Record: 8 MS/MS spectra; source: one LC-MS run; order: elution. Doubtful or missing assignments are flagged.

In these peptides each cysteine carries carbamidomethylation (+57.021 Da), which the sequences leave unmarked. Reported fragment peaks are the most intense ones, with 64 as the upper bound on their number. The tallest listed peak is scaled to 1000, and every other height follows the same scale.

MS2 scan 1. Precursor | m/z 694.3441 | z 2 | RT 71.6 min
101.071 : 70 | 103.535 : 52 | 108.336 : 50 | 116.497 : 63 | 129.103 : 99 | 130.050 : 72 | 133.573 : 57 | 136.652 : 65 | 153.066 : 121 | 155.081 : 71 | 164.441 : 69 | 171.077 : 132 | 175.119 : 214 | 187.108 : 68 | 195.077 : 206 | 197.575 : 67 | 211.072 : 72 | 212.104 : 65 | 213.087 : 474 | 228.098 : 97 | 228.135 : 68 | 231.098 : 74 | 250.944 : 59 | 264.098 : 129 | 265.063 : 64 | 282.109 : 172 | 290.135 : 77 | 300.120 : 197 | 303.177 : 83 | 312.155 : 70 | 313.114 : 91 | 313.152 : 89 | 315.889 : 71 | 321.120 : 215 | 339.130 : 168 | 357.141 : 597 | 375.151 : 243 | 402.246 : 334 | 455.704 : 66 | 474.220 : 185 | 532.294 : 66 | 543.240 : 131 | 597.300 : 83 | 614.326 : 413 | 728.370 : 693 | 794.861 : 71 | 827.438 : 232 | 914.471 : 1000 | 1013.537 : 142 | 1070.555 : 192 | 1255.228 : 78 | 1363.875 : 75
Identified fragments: 175.12 y_1, 303.18 y_2, 402.25 y_3, 614.33 y_5, 728.37 y_6, 827.44 y_7, 914.47 y_8, 1013.54 y_9, 1070.56 y_10, 130.05 b_1, 231.10 b_2, 375.15 b_4, 474.22 b_5, 597.30 y_5-NH3, 213.09 b_2-H2O, 300.12 b_3-H2O, 357.14 b_4-H2O, 543.24 b_6-H2O, 290.14 a_3, 187.11 internal-VS, 212.10 internal-NP, 228.14 internal-VQ, 312.16 internal-PDV, 101.07 imm Q
Suggested sequence: (+42.01)-STSGVSVNPDVQR
Probability: 0.99
Calculated mass: 1386.6739 Da
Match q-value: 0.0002

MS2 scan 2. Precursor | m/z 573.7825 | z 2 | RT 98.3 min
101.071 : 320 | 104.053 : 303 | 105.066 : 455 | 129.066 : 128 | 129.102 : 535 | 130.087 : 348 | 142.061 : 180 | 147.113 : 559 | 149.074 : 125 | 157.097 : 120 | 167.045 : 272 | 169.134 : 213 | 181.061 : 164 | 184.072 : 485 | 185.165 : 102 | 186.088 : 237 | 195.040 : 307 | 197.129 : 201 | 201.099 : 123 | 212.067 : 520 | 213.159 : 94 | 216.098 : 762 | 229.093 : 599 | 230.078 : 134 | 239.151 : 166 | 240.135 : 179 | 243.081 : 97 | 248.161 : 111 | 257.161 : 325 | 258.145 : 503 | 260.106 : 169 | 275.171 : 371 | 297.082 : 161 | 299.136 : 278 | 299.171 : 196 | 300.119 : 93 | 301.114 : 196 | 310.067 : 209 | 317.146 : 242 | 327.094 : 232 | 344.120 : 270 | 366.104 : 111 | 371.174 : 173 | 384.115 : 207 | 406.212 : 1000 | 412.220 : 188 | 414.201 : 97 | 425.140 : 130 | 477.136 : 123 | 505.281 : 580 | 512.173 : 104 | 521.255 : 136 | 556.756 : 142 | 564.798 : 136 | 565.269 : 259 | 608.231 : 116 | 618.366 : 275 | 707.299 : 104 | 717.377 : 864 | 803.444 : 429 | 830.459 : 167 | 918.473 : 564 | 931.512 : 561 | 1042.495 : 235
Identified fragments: 147.11 y_1, 275.17 y_2, 406.21 y_3, 505.28 y_4, 618.37 y_5, 803.44 y_7, 918.47 y_8, 229.09 b_2, 344.12 b_3, 129.10 y_1-H2O, 130.09 y_1-NH3, 257.16 y_2-H2O, 258.15 y_2-NH3, 212.07 b_2-NH3, 327.09 b_3-NH3, 384.12 b_4-NH3, 512.17 b_5-NH3, 201.10 a_2, 565.27 parent-NH3^2+, 185.17 internal-IV-CO, 186.09 internal-GQ, 213.16 internal-IV, 230.08 internal-ND, 260.11 internal-MQ, 299.17 internal-GQI, 301.11 internal-DGQ, 414.20 internal-DGQI, 101.07 imm Q, 104.05 imm M
Suggested sequence: NNDGQIVMQK
Probability: 0.99
Calculated mass: 1145.5499 Da
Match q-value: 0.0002

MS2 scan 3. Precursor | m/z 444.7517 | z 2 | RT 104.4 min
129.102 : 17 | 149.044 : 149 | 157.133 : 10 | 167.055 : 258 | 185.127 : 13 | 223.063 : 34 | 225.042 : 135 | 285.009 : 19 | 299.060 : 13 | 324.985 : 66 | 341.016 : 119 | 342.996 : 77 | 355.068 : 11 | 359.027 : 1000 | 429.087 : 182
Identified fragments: 185.13 b_2, 129.10 y_1-H2O, 157.13 a_2
Suggested sequence: IAVVACQK
Probability: 0.60
Close rivals: something else, 0.40

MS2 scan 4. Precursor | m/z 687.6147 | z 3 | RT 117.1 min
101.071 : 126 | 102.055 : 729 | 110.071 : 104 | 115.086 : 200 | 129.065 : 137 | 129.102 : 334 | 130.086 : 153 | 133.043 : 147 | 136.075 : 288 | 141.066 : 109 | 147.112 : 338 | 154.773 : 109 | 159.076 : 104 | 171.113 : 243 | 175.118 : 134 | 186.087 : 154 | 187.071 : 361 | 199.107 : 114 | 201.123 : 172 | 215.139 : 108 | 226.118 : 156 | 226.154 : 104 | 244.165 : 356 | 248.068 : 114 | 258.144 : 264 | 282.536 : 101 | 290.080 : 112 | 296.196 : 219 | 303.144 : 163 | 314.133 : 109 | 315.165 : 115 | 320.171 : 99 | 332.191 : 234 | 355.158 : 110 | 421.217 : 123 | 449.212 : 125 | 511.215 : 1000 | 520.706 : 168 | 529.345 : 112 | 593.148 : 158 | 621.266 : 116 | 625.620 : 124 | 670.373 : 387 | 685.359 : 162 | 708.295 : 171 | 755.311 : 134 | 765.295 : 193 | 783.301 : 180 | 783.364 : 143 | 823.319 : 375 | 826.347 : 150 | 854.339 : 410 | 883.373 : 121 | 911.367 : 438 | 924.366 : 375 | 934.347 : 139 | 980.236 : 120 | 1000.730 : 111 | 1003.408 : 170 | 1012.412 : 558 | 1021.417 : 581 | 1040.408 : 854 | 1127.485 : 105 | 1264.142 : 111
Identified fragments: 147.11 y_1, 332.19 y_3, 621.27 y_5, 708.30 y_6, 823.32 y_7, 924.37 y_8, 1021.42 y_9, 511.22 y_9^2+, 320.17 b_2, 449.21 b_3, 783.30 b_6, 854.34 b_7, 911.37 b_8, 1040.41 b_9, 520.71 b_9^2+, 129.10 y_1-H2O, 130.09 y_1-NH3, 258.14 y_2-NH3, 315.17 y_3-NH3, 1003.41 y_9-H2O, 303.14 b_2-NH3, 765.30 b_6-H2O, 421.22 a_3, 755.31 a_6, 826.35 a_7, 883.37 a_8, 1012.41 a_9, 129.07 internal-AG, 141.07 internal-SA-H2O, 159.08 internal-SA, 171.11 internal-PT-CO, 186.09 internal-GQ, 187.07 internal-GE, 199.11 internal-PT, 248.07 internal-CS, 290.08 internal-EC, 314.13 internal-PTD, 355.16 internal-AGEP, 101.07 imm Q, 102.06 imm E, 133.04 imm C(cam), 136.08 imm Y
Suggested sequence: YRECSSAGEPTDSCEGQK
Probability: 0.99
Calculated mass: 2059.8211 Da
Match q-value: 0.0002

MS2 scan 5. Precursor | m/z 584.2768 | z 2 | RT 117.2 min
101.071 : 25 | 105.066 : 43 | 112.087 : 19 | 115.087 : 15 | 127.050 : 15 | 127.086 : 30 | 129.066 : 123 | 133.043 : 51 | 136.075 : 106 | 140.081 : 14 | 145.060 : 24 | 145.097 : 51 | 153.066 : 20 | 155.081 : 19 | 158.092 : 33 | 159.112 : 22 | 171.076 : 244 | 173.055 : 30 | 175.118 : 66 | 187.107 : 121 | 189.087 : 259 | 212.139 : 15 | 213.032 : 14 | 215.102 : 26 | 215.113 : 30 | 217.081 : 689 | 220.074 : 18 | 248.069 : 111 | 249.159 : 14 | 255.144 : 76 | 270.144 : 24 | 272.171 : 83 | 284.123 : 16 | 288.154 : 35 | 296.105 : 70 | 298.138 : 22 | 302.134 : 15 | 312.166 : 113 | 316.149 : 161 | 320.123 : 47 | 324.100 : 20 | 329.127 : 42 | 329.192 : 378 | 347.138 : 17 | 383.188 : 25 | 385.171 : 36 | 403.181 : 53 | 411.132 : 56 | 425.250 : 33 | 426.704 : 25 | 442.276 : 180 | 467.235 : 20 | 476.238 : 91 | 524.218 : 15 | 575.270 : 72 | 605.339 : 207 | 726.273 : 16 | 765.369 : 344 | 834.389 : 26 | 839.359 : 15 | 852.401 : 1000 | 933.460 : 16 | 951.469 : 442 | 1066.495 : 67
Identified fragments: 175.12 y_1, 272.17 y_2, 329.19 y_3, 442.28 y_4, 605.34 y_5, 765.37 y_6, 383.19 y_6^2+, 852.40 y_7, 426.70 y_7^2+, 951.47 y_8, 476.24 y_8^2+, 1066.50 y_9, 217.08 b_2, 316.15 b_3, 403.18 b_4, 726.27 b_6, 839.36 b_7, 158.09 y_1-NH3, 255.14 y_2-NH3, 312.17 y_3-NH3, 425.25 y_4-NH3, 834.39 y_7-H2O, 933.46 y_8-H2O, 467.24 y_8-H2O^2+, 298.14 b_3-H2O, 385.17 b_4-H2O, 189.09 a_2, 288.15 a_3, 575.27 parent-H2O^2+, 127.09 internal-GP-CO, 155.08 internal-GP, 159.11 internal-VS-CO, 187.11 internal-VS, 215.10 internal-DV, 220.07 internal-SC-CO, 248.07 internal-SC, 284.12 internal-DVS-H2O, 296.11 internal-CY-CO, 302.13 internal-DVS, 324.10 internal-CY, 329.13 internal-VSC-H2O, 347.14 internal-VSC, 411.13 internal-SCY, 524.22 internal-SCYL, 112.09 imm R-NH3, 133.04 imm C(cam), 136.08 imm Y
Suggested sequence: TDVSCYLGPR
Probability: 0.99
Calculated mass: 1166.5390 Da
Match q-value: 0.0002

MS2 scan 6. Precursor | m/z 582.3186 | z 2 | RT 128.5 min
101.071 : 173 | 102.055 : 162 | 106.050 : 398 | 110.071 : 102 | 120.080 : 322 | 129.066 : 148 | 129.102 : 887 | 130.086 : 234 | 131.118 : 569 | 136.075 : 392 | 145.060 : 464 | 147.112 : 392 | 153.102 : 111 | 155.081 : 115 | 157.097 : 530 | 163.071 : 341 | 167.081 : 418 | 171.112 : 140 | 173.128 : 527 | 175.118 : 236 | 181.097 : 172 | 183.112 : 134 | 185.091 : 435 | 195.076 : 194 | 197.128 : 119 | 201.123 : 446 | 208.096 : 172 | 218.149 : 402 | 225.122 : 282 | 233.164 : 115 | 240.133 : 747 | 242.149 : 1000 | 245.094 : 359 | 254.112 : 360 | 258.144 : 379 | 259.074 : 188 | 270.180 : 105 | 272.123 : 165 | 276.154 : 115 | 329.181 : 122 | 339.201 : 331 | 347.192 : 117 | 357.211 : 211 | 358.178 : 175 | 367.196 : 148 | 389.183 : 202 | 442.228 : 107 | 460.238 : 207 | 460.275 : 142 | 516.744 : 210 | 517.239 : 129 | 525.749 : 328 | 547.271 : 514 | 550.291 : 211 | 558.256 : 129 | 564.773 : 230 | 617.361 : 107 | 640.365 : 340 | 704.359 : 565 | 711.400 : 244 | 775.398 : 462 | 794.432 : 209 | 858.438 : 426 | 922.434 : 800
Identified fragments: 106.05 y_1, 163.07 y_2, 276.15 y_3, 460.24 y_5, 547.27 y_6, 157.10 b_2, 258.14 b_3, 357.21 b_4, 617.36 b_6, 145.06 y_2-H2O, 442.23 y_5-H2O, 240.13 b_3-H2O, 339.20 b_4-H2O, 129.10 a_2, 254.11 internal-SPS-H2O, 272.12 internal-SPS, 120.08 imm F
Suggested sequence: GVTVLFSPSIGS
Probability: 0.99
Calculated mass: 1162.6234 Da
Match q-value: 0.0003
Apparently also in the isolation window: IQM(+15.99)APM(+15.99)IEAK/2 at m/z 582.29, with 147.11 y_1, 218.15 y_2, 242.15 b_2, 347.19 y_3, 389.18 b_3, 460.28 y_4, 704.36 y_6, 775.40 y_7, 922.43 y_8

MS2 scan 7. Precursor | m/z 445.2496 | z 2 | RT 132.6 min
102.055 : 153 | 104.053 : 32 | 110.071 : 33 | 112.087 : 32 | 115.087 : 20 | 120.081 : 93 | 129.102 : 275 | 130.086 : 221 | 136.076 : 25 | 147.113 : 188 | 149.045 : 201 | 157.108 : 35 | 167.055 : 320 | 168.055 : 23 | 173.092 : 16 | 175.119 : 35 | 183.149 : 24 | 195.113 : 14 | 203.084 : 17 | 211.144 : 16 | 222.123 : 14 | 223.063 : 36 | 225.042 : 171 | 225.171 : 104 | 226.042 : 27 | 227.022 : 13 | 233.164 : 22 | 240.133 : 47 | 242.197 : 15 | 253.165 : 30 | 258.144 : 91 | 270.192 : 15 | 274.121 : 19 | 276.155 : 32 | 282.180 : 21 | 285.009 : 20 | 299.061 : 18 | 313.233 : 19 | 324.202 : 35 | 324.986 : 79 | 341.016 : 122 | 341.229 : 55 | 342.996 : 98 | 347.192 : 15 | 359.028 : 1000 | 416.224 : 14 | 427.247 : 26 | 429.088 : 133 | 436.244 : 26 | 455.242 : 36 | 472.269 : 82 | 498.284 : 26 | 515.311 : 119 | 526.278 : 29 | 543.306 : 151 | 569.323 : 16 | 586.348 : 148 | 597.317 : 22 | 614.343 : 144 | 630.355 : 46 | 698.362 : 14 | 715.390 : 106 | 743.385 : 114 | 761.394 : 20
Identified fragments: 147.11 y_1, 276.16 y_2, 347.19 y_3, 270.19 b_2, 341.23 b_3, 472.27 b_4, 543.31 b_5, 614.34 b_6, 743.39 b_7, 129.10 y_1-H2O, 130.09 y_1-NH3, 258.14 y_2-H2O, 253.17 b_2-NH3, 324.20 b_3-NH3, 455.24 b_4-NH3, 526.28 b_5-NH3, 597.32 b_6-NH3, 242.20 a_2, 313.23 a_3, 515.31 a_5, 586.35 a_6, 715.39 a_7, 436.24 parent-H2O^2+, 274.12 internal-AMA, 102.06 imm E, 104.05 imm M, 112.09 imm R-NH3
Suggested sequence: RIAMAAEK
Probability: 0.99
Calculated mass: 888.4851 Da
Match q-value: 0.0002

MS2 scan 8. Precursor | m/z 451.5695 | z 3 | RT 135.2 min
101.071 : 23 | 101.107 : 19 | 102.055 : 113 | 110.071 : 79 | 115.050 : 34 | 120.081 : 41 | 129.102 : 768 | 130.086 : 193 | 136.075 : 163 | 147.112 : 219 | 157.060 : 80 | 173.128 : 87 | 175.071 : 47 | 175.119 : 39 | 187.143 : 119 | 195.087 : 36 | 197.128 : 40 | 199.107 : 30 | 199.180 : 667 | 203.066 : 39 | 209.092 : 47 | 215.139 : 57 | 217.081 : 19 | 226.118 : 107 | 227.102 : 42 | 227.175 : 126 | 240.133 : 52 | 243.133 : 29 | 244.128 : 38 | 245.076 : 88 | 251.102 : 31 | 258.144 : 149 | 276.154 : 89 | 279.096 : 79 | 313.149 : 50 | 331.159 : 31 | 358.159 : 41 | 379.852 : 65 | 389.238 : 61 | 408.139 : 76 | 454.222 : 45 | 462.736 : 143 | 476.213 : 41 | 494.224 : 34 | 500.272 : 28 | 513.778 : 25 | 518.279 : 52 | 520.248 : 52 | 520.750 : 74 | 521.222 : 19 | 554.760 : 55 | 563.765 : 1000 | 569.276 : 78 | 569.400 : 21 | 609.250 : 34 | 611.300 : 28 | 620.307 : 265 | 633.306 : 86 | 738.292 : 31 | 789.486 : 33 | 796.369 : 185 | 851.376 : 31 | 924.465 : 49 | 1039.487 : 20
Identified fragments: 147.11 y_1, 276.15 y_2, 389.24 y_3, 518.28 y_4, 633.31 y_5, 796.37 y_6, 924.47 y_7, 462.74 y_7^2+, 1039.49 y_8, 520.25 y_8^2+, 563.77 y_9^2+, 620.31 y_10^2+, 227.18 b_2, 129.10 y_1-H2O, 130.09 y_1-NH3, 258.14 y_2-H2O, 500.27 y_4-H2O, 454.22 y_7-NH3^2+, 554.76 y_9-H2O^2+, 611.30 y_10-H2O^2+, 199.18 a_2, 175.07 internal-SD-CO, 203.07 internal-SD, 215.14 internal-EL-CO, 217.08 internal-DE-CO, 243.13 internal-EL, 244.13 internal-DK, 245.08 internal-DE, 251.10 internal-YD-CO, 279.10 internal-YD, 313.15 internal-SDK-H2O, 331.16 internal-SDK, 358.16 internal-DEL, 408.14 internal-YDE, 494.22 internal-SDKY, 521.22 internal-YDEL, 101.11 imm K, 102.06 imm E, 136.08 imm Y
Suggested sequence: LISDKYDELEK
Probability: 0.99
Calculated mass: 1351.6871 Da
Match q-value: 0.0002

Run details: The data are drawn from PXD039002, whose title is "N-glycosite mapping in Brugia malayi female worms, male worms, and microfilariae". Species of origin: Brugia malayi. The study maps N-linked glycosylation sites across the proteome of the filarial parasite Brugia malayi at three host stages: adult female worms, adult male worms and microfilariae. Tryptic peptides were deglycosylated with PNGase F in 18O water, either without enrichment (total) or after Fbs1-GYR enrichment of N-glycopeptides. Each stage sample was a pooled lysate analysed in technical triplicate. Experimental condition: material: whole worms; time: adult male; treatment: PNGase F deglycosylation in 18O water; extract: total tryptic peptides (no enrichment). Protease: trypsin. Recorded on Q Exactive.